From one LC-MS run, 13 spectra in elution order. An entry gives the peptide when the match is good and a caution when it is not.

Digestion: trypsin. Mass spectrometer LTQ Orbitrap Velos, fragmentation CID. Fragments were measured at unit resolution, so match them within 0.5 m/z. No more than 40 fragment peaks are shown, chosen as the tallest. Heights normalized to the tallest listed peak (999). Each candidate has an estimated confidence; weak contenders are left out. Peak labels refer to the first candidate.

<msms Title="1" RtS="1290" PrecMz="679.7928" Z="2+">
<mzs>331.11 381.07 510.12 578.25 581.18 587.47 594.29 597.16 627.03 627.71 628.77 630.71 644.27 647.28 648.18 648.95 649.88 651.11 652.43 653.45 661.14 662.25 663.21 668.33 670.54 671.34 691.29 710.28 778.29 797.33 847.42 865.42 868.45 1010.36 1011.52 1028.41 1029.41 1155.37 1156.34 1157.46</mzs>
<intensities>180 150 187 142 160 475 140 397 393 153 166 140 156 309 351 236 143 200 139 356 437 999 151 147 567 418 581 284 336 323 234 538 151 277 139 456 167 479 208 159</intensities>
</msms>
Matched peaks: 381.07 y3 | 510.12 y4 | 597.16 y5 | 710.28 y6 | 797.33 y7 | 868.45 y8 | 1155.37 y11 | 578.25 y11^2 | 628.77 y12^2 | 648.18 b7 | 670.54 precursor-18^2 | 1156.34 y11 M+1
Putative peptide: TTGDDASLSESM(ox)K isolated at M+1
Certainty: 99%
Mods: oxidation on M12; Molecular formula: C52H88N14O26S; Cleavages seen: 8 of 12; Precursor neutral mass: 1357.571 Da (M+1 peak)

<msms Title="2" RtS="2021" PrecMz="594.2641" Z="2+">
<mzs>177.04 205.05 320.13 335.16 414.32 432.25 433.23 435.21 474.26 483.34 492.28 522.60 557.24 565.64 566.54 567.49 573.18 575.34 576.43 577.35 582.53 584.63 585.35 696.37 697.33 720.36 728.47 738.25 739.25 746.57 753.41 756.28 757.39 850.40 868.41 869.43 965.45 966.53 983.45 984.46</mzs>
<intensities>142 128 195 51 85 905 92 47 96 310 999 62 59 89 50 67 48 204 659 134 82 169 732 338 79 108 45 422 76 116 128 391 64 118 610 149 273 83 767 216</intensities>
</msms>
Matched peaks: 335.16 y3 | 432.25 y4 | 696.37 y6 | 753.41 y7 | 868.41 y8 | 983.45 y9 | 565.64 y10^2 | 205.05 b2 | 320.13 b3 | 435.21 b4 | 756.28 b7 | 414.32 y4-18 | 850.40 y8-18 | 965.45 y9-18 | 483.34 y9-18^2 | 474.26 b5-18 | 738.25 b7-18 | 177.04 a2 | 492.28 b5 or y9^2 | 585.35 precursor-18^2 | 433.23 y4 M+1 | 697.33 y6 M+1 | 757.39 b7 M+1 | 869.43 y8 M+1 | 966.53 y9-18 M+1 | 984.46 y9 M+1
Putative peptide: GFDN(deam)GTYPTSK
Certainty: 99%
Mods: deamidation on N4; Molecular formula: C52H74N12O20; Cleavages seen: 7 of 10; Precursor neutral mass: 1186.514 Da

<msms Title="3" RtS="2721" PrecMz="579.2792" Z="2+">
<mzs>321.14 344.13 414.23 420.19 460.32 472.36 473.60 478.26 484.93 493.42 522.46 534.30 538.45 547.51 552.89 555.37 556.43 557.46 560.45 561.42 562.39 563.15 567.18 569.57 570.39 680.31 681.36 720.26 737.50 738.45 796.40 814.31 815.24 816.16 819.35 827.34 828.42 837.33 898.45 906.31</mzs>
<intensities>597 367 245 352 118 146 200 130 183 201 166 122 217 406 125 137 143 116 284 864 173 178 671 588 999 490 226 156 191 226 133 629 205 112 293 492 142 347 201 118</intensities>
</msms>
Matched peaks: 321.14 y3 | 420.19 y4 | 567.18 y5 | 680.31 y6 | 827.34 y7 | 414.23 y7^2 | 898.45 y8 | 493.42 y9^2 | 837.33 b8 | 720.26 b7-18 | 819.35 b8-18 | 906.31 b9-18 | 570.39 precursor-18^2 | 681.36 y6 M+1 | 828.42 y7 M+1
Putative peptide: N(deam)GSAM(ox)LFVSSK
Certainty: 98%
Mods: deamidation on N1 and oxidation on M5; Molecular formula: C49H80N12O18S; Cleavages seen: 7 of 10; Precursor neutral mass: 1156.544 Da

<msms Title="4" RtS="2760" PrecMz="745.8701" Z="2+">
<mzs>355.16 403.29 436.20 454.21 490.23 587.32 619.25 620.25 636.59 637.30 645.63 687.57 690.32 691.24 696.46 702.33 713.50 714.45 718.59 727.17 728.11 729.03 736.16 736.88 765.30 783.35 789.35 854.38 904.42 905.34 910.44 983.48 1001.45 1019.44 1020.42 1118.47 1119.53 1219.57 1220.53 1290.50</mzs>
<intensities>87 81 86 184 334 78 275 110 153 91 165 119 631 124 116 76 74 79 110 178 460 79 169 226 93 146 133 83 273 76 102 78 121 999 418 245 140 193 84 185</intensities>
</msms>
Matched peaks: 403.29 y3 | 490.23 y4 | 619.25 y5 | 690.32 y6 | 789.35 y7 | 904.42 y8 | 1019.44 y9 | 1118.47 y10 | 1219.57 y11 | 1290.50 y12 | 696.46 y13^2 | 587.32 b6 | 702.33 b7 | 1001.45 b10 | 355.16 b4-18 | 454.21 b5-18 | 783.35 b8-18 | 854.38 b9-18 | 983.48 b10-18 | 736.88 precursor-18^2 | 620.25 y5 M+1 | 691.24 y6 M+1 | 905.34 y8 M+1 | 1020.42 y9 M+1 | 1119.53 y10 M+1 | 1220.53 y11 M+1
Putative peptide: VTATVN(deam)DVAESVER
Certainty: 99%
Mods: deamidation on N6; Molecular formula: C61H103N17O26; Cleavages seen: 11 of 13; Precursor neutral mass: 1489.726 Da

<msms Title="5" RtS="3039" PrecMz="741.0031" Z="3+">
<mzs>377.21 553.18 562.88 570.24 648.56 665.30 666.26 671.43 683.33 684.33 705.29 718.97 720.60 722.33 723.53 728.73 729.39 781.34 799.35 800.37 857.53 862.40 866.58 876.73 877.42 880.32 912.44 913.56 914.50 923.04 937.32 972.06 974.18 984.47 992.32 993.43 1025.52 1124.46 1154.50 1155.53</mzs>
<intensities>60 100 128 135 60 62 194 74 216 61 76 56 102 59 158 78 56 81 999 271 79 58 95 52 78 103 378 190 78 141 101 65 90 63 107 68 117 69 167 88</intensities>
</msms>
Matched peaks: 377.21 y3 | 705.29 y6 | 877.42 y8 | 992.32 y9 | 671.43 y12^2 | 720.60 y13^2 | 781.34 b8 | 880.32 b9 | 937.32 b10 | 923.04 b18^2 | 862.40 b9-18 | 866.58 y16^2 or b17^2 | 993.43 y9 M+1
Putative peptide: M(ox)IGATAGYVGYEDN(deam)GNTLTEK
Certainty: 80%
Could also be: M(ox)IGATAGYVGYEDNGN(deam)TLTEK, probability 5%
Precursor neutral mass: 2219.987 Da

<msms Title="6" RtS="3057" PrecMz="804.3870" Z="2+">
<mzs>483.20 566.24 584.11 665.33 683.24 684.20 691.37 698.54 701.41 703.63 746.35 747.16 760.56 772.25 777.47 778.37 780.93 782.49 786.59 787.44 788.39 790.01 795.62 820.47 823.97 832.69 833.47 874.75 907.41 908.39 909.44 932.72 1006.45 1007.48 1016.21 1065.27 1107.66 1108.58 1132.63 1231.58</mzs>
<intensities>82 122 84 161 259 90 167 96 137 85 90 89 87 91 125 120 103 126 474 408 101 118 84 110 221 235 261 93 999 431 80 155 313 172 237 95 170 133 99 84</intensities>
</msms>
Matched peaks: 691.37 y6 | 820.47 y7 | 907.41 y8 | 1006.45 y9 | 1107.66 y10 | 701.41 b6 | 483.20 b4-18 | 683.24 b6-18 | 1231.58 b11-18 | 795.62 precursor-18^2 | 908.39 y8 M+1 | 1007.48 y9 M+1 | 1108.58 y10 M+1
Putative peptide: EN(deam)QQTVSENFAALR
Certainty: 65%
Precursor neutral mass: 1606.759 Da

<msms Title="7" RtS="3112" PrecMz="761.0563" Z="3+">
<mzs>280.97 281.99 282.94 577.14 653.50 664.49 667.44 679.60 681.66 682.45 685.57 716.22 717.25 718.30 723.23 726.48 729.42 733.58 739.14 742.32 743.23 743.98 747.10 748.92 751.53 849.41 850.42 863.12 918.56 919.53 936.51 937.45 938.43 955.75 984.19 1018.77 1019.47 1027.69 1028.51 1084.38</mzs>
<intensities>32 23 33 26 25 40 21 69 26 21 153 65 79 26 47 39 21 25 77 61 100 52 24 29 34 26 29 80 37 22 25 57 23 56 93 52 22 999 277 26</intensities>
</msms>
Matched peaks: 739.14 y13^2 | 863.12 y15^2 | 955.75 y17^2 | 984.19 y18^2 | 1027.69 y19^2 | 685.57 y19^3
Putative peptide: IISGGQTM(ox)NPSTQDFIDAIKK isolated at M+1
Certainty: 90%
Mods: oxidation on M8; Molecular formula: C98H162N26O34S; Cleavages seen: 5 of 20; Precursor neutral mass: 2280.147 Da (M+1 peak)

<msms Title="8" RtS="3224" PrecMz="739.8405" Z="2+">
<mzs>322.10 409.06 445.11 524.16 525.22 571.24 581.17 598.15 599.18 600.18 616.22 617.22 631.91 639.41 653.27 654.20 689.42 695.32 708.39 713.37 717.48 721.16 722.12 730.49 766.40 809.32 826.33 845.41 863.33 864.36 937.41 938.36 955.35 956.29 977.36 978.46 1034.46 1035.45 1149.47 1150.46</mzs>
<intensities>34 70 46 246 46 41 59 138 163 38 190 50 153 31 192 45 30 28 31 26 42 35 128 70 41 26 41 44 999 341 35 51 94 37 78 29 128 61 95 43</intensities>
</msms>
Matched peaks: 322.10 y2 | 409.06 y3 | 524.16 y4 | 653.27 y5 | 766.40 y6 | 863.33 y7 | 977.36 y8 | 1034.46 y9 | 1149.47 y10 | 631.91 y11^2 | 689.42 y12^2 | 445.11 b4 | 616.22 b6 | 713.37 b7 | 826.33 b8 | 955.35 b9 | 845.41 y7-18 | 598.15 b6-18 | 599.18 b6-17 | 695.32 b7-18 | 809.32 b8-17 | 937.41 b9-18 | 938.36 b9-17 | 525.22 y4 M+1 | 600.18 b6-17 M+1 | 617.22 b6 M+1 | 654.20 y5 M+1 | 864.36 y7 M+1 | 956.29 b9 M+1 | 978.46 y8 M+1 | 1035.45 y9 M+1 | 1150.46 y10 M+1
Putative peptide: TDLDGNPIEN(deam)SFR
Certainty: 98%
Mods: deamidation on N10; Molecular formula: C62H95N17O25; Cleavages seen: 11 of 12; Precursor neutral mass: 1477.666 Da

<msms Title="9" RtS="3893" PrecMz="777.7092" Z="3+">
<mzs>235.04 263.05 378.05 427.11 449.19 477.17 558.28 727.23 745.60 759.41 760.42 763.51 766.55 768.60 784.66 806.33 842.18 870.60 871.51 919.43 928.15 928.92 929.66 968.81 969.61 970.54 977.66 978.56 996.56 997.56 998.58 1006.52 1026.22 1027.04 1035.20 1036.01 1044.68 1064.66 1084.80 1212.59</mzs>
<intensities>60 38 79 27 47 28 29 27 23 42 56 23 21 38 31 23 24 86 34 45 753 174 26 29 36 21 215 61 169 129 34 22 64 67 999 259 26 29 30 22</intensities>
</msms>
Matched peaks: 806.33 y7 | 969.61 y8 | 1212.59 y10 | 727.23 y12^2 | 784.66 y13^2 | 842.18 y14^2 | 870.60 y15^2 | 928.15 y16^2 | 977.66 y17^2 | 1035.20 y18^2 | 263.05 b2 | 378.05 b3 | 477.17 b4 | 1006.52 b9 | 763.51 b13^2 | 1064.66 b18^2 | 235.04 a2 | 449.19 a4 | 970.54 y8 M+1
Putative peptide: YVDVN(deam)GDNKIDQYDQVFLGK
Certainty: 90%
Could also be: YVDVNGDN(deam)KIDQYDQVFLGK, probability 10%
Mods: deamidation on N5; Molecular formula: C104H155N25O36; Cleavages seen: 12 of 19; Precursor neutral mass: 2330.106 Da

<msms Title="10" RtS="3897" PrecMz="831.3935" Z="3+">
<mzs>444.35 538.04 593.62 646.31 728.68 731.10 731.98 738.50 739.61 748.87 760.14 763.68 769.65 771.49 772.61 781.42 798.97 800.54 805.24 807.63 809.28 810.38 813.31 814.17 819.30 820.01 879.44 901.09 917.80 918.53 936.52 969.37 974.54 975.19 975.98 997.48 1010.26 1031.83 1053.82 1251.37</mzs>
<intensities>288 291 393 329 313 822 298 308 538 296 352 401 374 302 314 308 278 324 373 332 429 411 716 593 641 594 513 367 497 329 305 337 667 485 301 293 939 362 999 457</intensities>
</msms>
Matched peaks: 538.04 y4 | 879.44 y7 | 739.61 y13^2 | 917.80 y16^2 | 974.54 y17^2 | 1010.26 y18^2 | 1053.82 y19^2 | 771.49 b15^2 | 997.48 b10-17
Putative peptide: DAAQSALDELKAAQEANNLEDM(ox)K isolated at M+1
Certainty: 90%
Mods: oxidation on M22; Molecular formula: C101H167N29O42S; Cleavages seen: 8 of 22; Precursor neutral mass: 2491.159 Da (M+1 peak)

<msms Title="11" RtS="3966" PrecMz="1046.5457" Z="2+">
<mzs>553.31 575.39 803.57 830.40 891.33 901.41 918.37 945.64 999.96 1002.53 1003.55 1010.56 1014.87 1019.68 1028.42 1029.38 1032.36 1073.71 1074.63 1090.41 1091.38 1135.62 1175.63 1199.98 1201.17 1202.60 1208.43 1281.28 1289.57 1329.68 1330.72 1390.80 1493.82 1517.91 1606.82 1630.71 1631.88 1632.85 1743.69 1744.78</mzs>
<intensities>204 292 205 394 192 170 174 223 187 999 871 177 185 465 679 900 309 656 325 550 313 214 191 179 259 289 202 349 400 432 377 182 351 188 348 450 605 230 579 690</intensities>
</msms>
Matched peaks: 575.39 y5 | 830.40 y8 | 945.64 y9 | 1002.53 y10 | 1073.71 y11 | 1329.68 y14 | 803.57 y16^2 | 918.37 y19^2 | 891.33 b10 | 1019.68 b11 | 1090.41 b12 | 1517.91 b17 | 1630.71 b18 | 1743.69 b19 | 1074.63 y11 M+1 | 1091.38 b12 M+1 | 1330.72 y14 M+1 | 1744.78 b19 M+1
Putative peptide: DAASAAIYGAQAGN(deam)GVVIITTK
Certainty: 98%
Mods: deamidation on N14; Molecular formula: C91H150N24O32; Cleavages seen: 11 of 21; Precursor neutral mass: 2091.077 Da

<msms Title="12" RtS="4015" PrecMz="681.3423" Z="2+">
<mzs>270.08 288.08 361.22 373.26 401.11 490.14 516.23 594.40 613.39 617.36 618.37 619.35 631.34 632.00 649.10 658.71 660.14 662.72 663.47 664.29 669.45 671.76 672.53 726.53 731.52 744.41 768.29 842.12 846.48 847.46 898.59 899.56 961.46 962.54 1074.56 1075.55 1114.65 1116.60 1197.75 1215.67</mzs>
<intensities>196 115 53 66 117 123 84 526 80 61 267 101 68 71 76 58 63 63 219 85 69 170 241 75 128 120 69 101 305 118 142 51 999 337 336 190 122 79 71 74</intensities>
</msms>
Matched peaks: 361.22 y3 | 490.14 y4 | 618.37 y5 | 731.52 y6 | 846.48 y7 | 961.46 y8 | 1074.56 y9 | 594.40 y10^2 | 288.08 b3 | 401.11 b4 | 516.23 b5 | 631.34 b6 | 744.41 b7 | 1116.60 b10 | 1215.67 b11 | 270.08 b3-18 | 613.39 b6-18 | 726.53 b7-18 | 1197.75 b11-18 | 373.26 a4 | 672.53 precursor-18^2 | 619.35 y5 M+1 | 847.46 y7 M+1 | 962.54 y8 M+1 | 1075.55 y9 M+1
Putative peptide: SSLLDN(deam)IQEDVK
Certainty: 99%
Mods: deamidation on N6; Molecular formula: C57H96N14O24; Cleavages seen: 10 of 11; Precursor neutral mass: 1360.670 Da

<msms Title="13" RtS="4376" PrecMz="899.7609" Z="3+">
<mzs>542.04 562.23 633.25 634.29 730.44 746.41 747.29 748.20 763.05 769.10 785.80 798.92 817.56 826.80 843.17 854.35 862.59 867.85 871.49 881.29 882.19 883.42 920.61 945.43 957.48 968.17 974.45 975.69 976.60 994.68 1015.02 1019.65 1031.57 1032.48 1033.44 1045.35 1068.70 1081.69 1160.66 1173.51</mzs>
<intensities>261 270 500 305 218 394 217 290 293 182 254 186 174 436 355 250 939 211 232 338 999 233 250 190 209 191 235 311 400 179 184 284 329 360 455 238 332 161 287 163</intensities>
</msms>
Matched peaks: 562.23 y5 | 633.25 y6 | 746.41 y7 | 1031.57 y10 | 1160.66 y11 | 763.05 y14^2 | 826.80 y15^2 | 862.59 y16^2 | 1032.48 y19^2 | 974.45 b8 | 1173.51 b10 | 976.60 b17^2 | 1033.44 b18^2 | 1068.70 b19^2 | 957.48 b8-17
Putative peptide: DINYQLNIAQSNYEN(deam)GLIAGDENK
Certainty: 85%
Mods: deamidation on N15; Molecular formula: C115H177N31O44; Cleavages seen: 9 of 23; Precursor neutral mass: 2696.261 Da